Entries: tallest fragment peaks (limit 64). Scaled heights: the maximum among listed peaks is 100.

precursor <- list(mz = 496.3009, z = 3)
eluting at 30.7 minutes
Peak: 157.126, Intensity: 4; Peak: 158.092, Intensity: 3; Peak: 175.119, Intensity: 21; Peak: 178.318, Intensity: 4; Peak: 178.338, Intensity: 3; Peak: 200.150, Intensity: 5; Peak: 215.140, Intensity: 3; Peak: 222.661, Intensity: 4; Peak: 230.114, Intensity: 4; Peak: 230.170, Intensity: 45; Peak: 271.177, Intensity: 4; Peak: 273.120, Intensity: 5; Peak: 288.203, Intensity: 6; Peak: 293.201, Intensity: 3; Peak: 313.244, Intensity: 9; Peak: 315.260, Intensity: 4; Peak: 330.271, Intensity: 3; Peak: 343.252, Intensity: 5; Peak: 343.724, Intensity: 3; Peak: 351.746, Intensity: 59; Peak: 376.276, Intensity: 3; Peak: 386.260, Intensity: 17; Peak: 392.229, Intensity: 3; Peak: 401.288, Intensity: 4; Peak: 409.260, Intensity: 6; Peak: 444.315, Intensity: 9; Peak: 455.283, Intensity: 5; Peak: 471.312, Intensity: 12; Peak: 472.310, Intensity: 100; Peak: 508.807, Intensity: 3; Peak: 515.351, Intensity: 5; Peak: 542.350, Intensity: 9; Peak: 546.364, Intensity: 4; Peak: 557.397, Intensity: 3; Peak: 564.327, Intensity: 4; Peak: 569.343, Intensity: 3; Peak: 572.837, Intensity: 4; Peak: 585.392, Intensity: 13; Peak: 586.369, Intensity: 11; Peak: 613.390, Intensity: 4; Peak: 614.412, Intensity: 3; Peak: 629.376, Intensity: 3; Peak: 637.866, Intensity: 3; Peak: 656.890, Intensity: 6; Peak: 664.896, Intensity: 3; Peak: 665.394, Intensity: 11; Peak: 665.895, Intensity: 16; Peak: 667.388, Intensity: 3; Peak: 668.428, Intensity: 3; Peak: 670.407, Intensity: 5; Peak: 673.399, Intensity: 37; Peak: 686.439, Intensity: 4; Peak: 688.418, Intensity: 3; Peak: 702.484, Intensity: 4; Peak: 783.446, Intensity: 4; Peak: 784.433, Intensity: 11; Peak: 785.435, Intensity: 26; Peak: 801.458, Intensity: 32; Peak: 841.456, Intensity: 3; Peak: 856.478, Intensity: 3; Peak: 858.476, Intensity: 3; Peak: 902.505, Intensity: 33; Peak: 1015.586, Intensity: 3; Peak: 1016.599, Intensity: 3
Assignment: NK[TMT6plex]ITQSNAILR
Confidence: confident, 99%
Mods: a TMT 6/10/11-plex tag on K2
Calculated mass: 1485.8830 Da
Intensity explained: 59%
Backbone bonds with an ion: 9 of 10
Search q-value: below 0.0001
Protein: Glutathione S-transferase Mu 3 (GSTM3, P21266)
Organism: Homo sapiens
Stretches of unproven order: N1-K2
Matched peaks: 158.092 is y1-NH3 | 175.119 is y1 | 215.140 is internal-IT | 230.114 is internal-TQ | 230.170 is intact tag | 271.177 is y2-NH3 | 273.120 is internal-SNA | 288.203 is y2 | 293.201 is b3^2 | 343.724 is b4^2 | 392.229 is y7-H2O^2 | 401.288 is y3 | 444.315 is a2 | 455.283 is b2-NH3 | 472.310 is b2 | 557.397 is a3 | 569.343 is y5-NH3 | 585.392 is b3 | 586.369 is y5 | 656.890 is b10^2 | 668.428 is b4-H2O | 673.399 is y6 | 686.439 is b4 | 783.446 is y7-H2O | 784.433 is y7-NH3 | 801.458 is y7 | 902.505 is y8 | 1015.586 is b7

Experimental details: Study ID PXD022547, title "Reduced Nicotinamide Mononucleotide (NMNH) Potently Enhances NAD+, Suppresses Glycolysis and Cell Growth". Sample organism: Homo sapiens. Experimental condition: material: cultured cells. Proteins were cut into peptides with trypsin. The fragmentation method was HCD, and the measurements were made on Orbitrap Fusion Lumos.